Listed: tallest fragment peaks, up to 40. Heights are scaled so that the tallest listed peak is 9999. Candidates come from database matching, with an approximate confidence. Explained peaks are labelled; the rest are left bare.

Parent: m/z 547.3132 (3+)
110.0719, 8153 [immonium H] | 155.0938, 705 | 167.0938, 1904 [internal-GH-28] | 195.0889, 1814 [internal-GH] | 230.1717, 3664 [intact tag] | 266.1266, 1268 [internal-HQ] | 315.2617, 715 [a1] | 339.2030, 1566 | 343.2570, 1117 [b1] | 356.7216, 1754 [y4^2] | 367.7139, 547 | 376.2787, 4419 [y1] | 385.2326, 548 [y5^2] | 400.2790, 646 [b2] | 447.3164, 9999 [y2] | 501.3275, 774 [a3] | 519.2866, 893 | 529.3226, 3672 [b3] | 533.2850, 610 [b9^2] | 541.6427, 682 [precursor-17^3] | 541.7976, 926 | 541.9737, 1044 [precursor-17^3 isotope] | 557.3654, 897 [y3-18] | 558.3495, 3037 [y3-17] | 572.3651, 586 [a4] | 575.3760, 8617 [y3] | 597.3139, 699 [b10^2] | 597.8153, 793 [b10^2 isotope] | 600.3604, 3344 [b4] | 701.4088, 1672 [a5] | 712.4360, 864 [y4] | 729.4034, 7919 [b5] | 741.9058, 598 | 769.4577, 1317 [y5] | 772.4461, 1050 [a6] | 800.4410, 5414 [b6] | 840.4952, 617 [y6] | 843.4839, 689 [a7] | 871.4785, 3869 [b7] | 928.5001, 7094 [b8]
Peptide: [TMT6plex]-LGEAEAAGHQAK[TMT6plex], confident, 99%
Chemical formula: C65[13C]8H120N18[15N]2O22
Monoisotopic mass: 1638.9095 Da
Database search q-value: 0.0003
Source protein: ABC transporter related (Dhaf_3220, B8G1I7)
Observed mass: 1638.918 Da
Residues the ladder does not order: none

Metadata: Origin (species): Desulfitobacterium hafniense DCB-2. Experimental condition: strain: DCB-2; material: cells; extract: OFF-Gel peptide fraction; fraction: 05. The peptides result from digestion with trypsin. Run on Orbitrap Fusion Lumos, fragmented with HCD.